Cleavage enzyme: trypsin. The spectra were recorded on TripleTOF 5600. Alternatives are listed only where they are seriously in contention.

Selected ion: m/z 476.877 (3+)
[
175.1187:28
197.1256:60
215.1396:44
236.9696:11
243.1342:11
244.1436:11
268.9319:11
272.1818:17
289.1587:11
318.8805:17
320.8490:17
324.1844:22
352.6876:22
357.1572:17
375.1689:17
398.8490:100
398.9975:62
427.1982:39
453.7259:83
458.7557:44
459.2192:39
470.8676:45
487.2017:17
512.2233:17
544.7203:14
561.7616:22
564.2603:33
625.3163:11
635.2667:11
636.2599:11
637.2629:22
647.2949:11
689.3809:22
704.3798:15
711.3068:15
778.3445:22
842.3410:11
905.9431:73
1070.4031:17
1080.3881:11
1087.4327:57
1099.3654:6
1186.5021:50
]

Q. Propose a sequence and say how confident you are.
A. EIVNMMM(+15.99)HHDR [probable]; alternatively EIVNMM(+15.99)MHHDR [unlikely]
Positional isomers that this scan does not fully resolve.

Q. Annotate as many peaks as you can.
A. y1 175.12; a2 215.14; b2 243.13; y3 427.20; precursor-H2O^3+ 470.87; y7^2+ 487.20; y4 564.26; y5 711.31; y6-CH4SO 778.34; y6 842.34; y8-NH3 1070.40; y8 1087.43; y9 1186.50

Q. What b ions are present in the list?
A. b2.

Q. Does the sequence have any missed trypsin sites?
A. No, none.